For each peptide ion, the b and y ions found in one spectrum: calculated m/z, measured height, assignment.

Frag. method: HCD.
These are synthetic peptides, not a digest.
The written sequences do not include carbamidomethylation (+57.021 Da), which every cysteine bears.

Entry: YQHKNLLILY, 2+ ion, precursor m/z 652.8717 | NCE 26
182.081 <9%> = y1
292.129 <9%> = b2
295.165 <52%> = y2
392.709 <3%> = b6^2+
408.249 <4%> = y3
429.188 <6%> = b3
449.251 <30%> = b7^2+
505.793 <100%> = b8^2+
507.311 <9%> = y8^2+
521.333 <1%> = y4
557.283 <2%> = b4
562.335 <75%> = b9^2+
571.340 <3%> = y9^2+
671.326 <1%> = b5
784.410 <7%> = b6
876.555 <3%> = y7
897.494 <25%> = b7
1010.578 <53%> = b8
1013.614 <12%> = y8
1123.662 <4%> = b9

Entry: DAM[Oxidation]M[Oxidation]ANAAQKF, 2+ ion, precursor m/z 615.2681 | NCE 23
166.086 <5%> = y1
187.071 <6%> = b2
294.181 <84%> = y2
334.107 <25%> = b3
422.240 <28%> = y3
448.718 <1%> = y8^2+
481.142 <19%> = b4
493.277 <34%> = y4
522.236 <100%> = y9^2+
532.729 <30%> = b10^2+
552.179 <27%> = b5
557.755 <15%> = y10^2+
564.314 <27%> = y5
666.222 <22%> = b6
678.357 <38%> = y6
737.259 <34%> = b7
749.394 <33%> = y7
808.296 <31%> = b8
896.429 <49%> = y8
936.355 <67%> = b9
1043.465 <7%> = y9
1064.450 <3%> = b10

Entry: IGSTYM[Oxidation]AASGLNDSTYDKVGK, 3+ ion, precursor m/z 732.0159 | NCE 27
147.113 <20%> = y1
171.113 <7%> = b2
204.134 <63%> = y2
303.203 <17%> = y3
359.193 <19%> = b4
431.298 <30%> = y4
449.237 <15%> = y8^2+
546.325 <19%> = y5
563.772 <26%> = y10^2+
620.314 <13%> = y11^2+
648.825 <24%> = y12^2+
669.291 <11%> = b6
692.341 <41%> = y13^2+
709.388 <30%> = y6
727.860 <49%> = y14^2+
763.378 <100%> = y15^2+
810.436 <26%> = y7
836.896 <93%> = y16^2+
897.468 <49%> = y8
918.428 <58%> = y17^2+
955.419 <31%> = b10
1012.495 <26%> = y9
1126.537 <43%> = y10
1296.643 <30%> = y12
1383.675 <33%> = y13
1454.712 <16%> = y14
1525.749 <14%> = y15

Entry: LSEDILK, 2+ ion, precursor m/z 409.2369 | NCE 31
147.113 <15%> = y1
201.123 <14%> = b2
260.197 <24%> = y2
373.281 <7%> = y3
445.193 <18%> = b4
488.308 <9%> = y4
558.277 <4%> = b5
617.350 <25%> = y5
704.383 <100%> = y6

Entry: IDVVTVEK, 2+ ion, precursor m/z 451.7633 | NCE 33
147.113 <36%> = y1
229.118 <62%> = b2
276.155 <40%> = y2
375.224 <35%> = y3
528.303 <6%> = b5
575.340 <59%> = y5
674.408 <73%> = y6
789.435 <100%> = y7

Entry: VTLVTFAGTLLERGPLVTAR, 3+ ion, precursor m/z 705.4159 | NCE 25
201.123 <16%> = b2
314.207 <15%> = b3
413.276 <10%> = b4
435.269 <1%> = y8^2+
499.791 <1%> = y9^2+
514.324 <3%> = b5
556.333 <3%> = y10^2+
612.875 <1%> = y11^2+
661.392 <2%> = b6
663.399 <3%> = y12^2+
691.909 <28%> = y13^2+
727.428 <29%> = y14^2+
732.429 <2%> = b7
800.962 <37%> = y15^2+
851.486 <100%> = y16^2+
901.020 <47%> = y17^2+
957.562 <35%> = y18^2+
1008.086 <8%> = y19^2+